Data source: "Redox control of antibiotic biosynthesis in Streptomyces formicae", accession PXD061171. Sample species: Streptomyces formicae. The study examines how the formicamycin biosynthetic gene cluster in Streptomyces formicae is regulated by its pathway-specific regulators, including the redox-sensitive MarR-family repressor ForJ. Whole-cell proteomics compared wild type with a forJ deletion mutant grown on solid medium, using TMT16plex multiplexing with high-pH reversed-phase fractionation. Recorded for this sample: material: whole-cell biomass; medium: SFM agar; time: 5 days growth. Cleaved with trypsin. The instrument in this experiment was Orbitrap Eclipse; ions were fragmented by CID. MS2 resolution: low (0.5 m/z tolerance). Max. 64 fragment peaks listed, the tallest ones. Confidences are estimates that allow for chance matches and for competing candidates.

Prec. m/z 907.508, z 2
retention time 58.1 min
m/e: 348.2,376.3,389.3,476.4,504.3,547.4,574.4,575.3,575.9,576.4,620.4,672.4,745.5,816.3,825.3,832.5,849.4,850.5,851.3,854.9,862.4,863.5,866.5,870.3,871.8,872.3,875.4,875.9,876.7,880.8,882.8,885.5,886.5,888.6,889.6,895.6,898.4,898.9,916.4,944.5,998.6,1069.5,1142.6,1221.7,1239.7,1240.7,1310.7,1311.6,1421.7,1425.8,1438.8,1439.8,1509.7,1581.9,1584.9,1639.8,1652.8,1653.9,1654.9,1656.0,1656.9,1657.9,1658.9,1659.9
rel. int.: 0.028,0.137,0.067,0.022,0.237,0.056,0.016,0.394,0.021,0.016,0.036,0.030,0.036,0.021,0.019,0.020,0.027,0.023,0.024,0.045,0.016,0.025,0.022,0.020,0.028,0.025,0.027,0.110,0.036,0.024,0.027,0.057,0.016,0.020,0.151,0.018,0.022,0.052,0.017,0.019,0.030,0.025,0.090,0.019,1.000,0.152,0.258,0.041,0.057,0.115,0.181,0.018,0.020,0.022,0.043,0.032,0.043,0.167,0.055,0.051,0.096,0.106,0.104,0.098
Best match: [+304.2071]-AQAPPTQAQLDTLR
Match probability: 99%
Not ruled out: nothing close
Modifications: a TMTpro tag on the N-terminus | Formula: C72[13C]7H133N21[15N]2O25 | Matched intensity: 63% | Bond coverage: 7 of 13 | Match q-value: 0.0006 | Protein: TolB protein (KY5_0227c, A0A291Q171) | Location: 916-929 | Peptide ends: one end was not made by the enzyme
Identified fragments: a1 at 348.2 | b1 at 376.3 | y3 at 389.3 | a2 at 476.4 | y4 or b2 at 504.3 | a3 at 547.4 | b3 at 575.3 | y11(2+) at 620.4 | b4 at 672.4 | y6 at 745.5 | y7 at 816.3 | b7 at 998.6 | b8 at 1069.5 | y10 at 1142.6 | y11-H2O at 1221.7 | y11 at 1239.7 | y11 isotope at 1240.7 | y12 or b10 at 1310.7 | y13-NH3 at 1421.7 | b11 at 1425.8 | y13 at 1438.8 | y13 isotope at 1439.8 | b13 at 1639.8